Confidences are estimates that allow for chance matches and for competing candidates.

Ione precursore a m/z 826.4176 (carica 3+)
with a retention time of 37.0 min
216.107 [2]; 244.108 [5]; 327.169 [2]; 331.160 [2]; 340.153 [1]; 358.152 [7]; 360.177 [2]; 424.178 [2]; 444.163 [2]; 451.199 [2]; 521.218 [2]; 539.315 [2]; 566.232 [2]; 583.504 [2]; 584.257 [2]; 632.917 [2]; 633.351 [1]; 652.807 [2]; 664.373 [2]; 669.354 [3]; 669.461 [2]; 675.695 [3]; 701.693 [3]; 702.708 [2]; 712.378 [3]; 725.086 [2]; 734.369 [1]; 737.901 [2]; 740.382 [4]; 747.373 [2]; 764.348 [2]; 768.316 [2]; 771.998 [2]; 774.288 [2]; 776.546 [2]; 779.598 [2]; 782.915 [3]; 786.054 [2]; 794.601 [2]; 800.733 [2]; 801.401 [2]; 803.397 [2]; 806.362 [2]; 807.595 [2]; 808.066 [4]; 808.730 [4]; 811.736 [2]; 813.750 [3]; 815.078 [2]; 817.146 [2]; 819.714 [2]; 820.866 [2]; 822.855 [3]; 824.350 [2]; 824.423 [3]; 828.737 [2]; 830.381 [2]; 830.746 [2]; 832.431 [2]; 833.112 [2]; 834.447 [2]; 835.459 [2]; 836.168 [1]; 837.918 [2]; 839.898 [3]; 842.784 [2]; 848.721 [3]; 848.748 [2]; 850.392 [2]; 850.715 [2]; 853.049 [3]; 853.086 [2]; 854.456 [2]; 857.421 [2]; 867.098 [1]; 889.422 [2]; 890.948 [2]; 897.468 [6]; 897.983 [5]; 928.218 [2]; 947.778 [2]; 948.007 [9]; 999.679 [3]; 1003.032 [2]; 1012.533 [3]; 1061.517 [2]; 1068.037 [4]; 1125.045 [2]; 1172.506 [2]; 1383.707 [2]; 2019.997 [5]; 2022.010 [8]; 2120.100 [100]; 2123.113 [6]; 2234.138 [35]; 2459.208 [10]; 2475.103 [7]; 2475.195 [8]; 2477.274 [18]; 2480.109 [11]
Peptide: GWNPQTQTNPFEALRPSQHLR [strong, 90%]
Formula: C109H165N35O32
Monoisotopic mass: 2476.2360 Da
Bond coverage: 6 of 20
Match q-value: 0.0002
Source protein: Metallo-beta-lactamase protein (CCNA_00854, A0A0H3C7Z2)
Protein positions: 296-316
Peak annotations: 244.108 b2, 331.160 int. TQT, 358.152 b3, 539.315 y9++, 566.232 b5-NH3, 782.915 y13++, 897.468 y15++, 948.007 y16++, 1003.032 y17-H2O++, 2120.100 y18, 2234.138 y19

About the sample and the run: Sample origin: Caulobacter vibrioides NA1000. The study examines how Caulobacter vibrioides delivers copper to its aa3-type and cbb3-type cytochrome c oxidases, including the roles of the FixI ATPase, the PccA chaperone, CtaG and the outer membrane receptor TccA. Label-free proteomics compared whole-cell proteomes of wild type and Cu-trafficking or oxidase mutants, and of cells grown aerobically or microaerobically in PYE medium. Sample details: strain: NA1000; material: whole cells. Digest: trypsin. Instrument of acquisition: timsTOF Pro.